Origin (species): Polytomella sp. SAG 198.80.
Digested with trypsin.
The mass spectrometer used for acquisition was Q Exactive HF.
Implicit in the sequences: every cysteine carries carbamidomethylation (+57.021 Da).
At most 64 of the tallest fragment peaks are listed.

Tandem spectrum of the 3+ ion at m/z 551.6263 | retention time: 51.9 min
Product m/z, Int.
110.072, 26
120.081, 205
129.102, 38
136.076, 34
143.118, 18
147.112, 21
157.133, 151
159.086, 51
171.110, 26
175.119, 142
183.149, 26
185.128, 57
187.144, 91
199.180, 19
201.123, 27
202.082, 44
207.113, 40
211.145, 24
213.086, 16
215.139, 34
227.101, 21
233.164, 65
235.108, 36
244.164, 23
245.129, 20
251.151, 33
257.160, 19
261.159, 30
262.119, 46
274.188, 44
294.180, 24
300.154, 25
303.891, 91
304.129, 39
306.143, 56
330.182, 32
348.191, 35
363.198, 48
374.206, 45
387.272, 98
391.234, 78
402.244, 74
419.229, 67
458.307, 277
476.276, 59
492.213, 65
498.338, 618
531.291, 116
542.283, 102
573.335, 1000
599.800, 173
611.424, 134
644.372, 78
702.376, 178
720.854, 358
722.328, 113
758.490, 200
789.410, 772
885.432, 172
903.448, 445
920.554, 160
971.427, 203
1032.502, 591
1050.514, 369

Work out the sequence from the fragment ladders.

The neutral mass of the precursor (m/z 551.6263, 3+) is 1651.857 Da.

y series, read from the C-terminus, starting from water plus a proton (19.018):
y1 175.119: +156.101 = R
y2 274.188: +99.069 = V
y3 387.272: +113.084 = L/I
y4 458.307: +71.035 = A
y5 573.335: +115.028 = D
y6 702.376: +129.041 = E
y7 789.410: +87.034 = S
y8 903.448: +114.038 = N
y9 1050.514: +147.066 = F
Delta mass, final y ion to intact peptide (MH+): 602.35 = residues left unassigned

The steps fix <602.35>FNSEDALVR, where a mass stands for residues that they leave open. Leu and Ile weigh the same, so both are written L.

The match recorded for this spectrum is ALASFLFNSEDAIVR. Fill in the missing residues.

602.35 = ALASFL (calculated 602.343)
Calculated mass 1651.857 Da; observed 1651.857 Da.

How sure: very high
Assigned peaks: y1 at 175.119; y2 at 274.188; y3 at 387.272; y4 at 458.307; y5 at 573.335; y6 at 702.376; y7 at 789.410; y8 at 903.448; y9 at 1050.514; b2 at 185.128; y2-17 at 257.160; y8-18 at 885.432; y9-18 at 1032.502; a2 at 157.133; internal NS at 202.082; internal SF-28 at 207.113; internal FL-28 at 233.164; internal SF at 235.108; internal FL at 261.159; internal FN at 262.119; internal DAI at 300.154; internal ASF at 306.143; internal SFL-18 at 330.182; internal SFL at 348.191; internal LASF at 419.229; immonium F at 120.081